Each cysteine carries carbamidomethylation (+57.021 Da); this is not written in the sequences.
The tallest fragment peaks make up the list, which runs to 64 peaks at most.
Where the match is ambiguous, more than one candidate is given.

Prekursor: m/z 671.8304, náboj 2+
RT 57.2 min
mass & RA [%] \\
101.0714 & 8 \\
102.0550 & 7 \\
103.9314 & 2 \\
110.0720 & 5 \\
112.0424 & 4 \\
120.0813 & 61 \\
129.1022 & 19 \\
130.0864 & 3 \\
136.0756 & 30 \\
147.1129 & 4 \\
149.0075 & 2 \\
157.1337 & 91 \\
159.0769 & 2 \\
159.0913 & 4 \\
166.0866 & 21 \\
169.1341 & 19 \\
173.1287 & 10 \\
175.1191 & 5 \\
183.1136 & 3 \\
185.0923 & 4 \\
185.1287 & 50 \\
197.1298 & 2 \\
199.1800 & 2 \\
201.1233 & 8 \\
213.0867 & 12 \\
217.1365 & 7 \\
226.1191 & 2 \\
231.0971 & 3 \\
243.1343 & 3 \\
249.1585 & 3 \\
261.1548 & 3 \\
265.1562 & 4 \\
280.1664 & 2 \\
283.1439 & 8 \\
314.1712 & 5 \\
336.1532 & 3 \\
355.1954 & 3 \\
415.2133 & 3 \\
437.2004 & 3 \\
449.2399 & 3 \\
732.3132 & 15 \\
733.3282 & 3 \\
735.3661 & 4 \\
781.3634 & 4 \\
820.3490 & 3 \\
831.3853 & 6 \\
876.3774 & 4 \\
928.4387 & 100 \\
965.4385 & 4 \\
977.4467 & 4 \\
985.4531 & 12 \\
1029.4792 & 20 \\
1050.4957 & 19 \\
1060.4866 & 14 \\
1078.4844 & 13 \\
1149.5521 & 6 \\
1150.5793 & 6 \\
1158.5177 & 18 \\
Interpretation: ALETPVSEQTVF with a sodium ion in place of a proton (+21.982 Da); the site is not settled 0.90
Precursor neutral mass: 1341.646 Da
Marked peaks: 166.0866 -> y1, 265.1562 -> y2, 732.3132 -> y6, 831.3853 -> y7, 928.4387 -> y8, 1029.4792 -> y9, 1158.5177 -> y10, 185.1287 -> b2, 314.1712 -> b3, 415.2133 -> b4, 977.4467 -> b9, 1078.4844 -> b10, 1060.4866 -> b10-18, 157.1337 -> a2, 169.1341 -> internal PV-28, 173.1287 -> internal TV-28, 183.1136 -> internal TV-18, 197.1298 -> internal PV, 201.1233 -> internal TV, 213.0867 -> internal ET-18, 231.0971 -> internal ET, 243.1343 -> internal LE, 101.0714 -> imm(Q), 102.0550 -> imm(E), 120.0813 -> imm(F)

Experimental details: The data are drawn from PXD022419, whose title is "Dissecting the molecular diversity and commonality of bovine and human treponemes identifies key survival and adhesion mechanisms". Sample conditions: organism: Treponema pedis; material: cell pellet. enzyme=trypsin. The experiment used Q Exactive as its mass spectrometer.